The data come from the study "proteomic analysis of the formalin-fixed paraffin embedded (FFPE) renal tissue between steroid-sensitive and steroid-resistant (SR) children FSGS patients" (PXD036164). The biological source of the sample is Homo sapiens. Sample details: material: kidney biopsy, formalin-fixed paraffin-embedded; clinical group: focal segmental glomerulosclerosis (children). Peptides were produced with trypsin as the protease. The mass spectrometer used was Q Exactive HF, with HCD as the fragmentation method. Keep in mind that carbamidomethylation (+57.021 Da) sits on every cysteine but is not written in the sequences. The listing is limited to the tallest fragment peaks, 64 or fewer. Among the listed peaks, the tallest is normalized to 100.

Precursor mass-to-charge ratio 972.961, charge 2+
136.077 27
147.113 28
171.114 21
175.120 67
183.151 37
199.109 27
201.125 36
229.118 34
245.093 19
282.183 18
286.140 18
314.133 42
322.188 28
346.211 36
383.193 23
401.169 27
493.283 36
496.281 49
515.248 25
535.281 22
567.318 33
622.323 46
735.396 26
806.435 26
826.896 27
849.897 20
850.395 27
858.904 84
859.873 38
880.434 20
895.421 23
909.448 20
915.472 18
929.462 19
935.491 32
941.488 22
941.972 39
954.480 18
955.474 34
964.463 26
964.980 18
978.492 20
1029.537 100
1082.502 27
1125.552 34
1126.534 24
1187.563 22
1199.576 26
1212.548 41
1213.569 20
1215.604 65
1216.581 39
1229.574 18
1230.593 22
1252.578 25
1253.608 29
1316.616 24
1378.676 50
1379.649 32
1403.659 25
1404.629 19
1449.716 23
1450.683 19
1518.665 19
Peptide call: VEPTDSSFM[+15.9949]EAIEFAQK (99%)
Modified residues: oxidation on M9
Chemical formula: C85H129N19O31S
Share of listed intensity explained: 35%
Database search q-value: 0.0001
Taxon: Homo sapiens
Observed mass: 1943.907 Da
Residues whose order the peaks leave open: V1-E2, P3-T4, A15-Q16
Fragment annotation:
- 147.113: y1
- 346.211: y3
- 493.283: y4
- 622.323: y5
- 735.396: y6
- 806.435: y7
- 935.491: y8
- 1082.502: y9
- 1229.574: y10
- 1316.616: y11
- 1403.659: y12
- 1518.665: y13
- 858.904: y15^2
- 229.118: b2
- 1212.548: y10-NH3
- 826.896: y15-CH4SO^2
- 849.897: y15-H2O^2
- 850.395: y15-NH3^2
- 201.125: a2
- 314.133: internal PTD
- 401.169: internal PTDS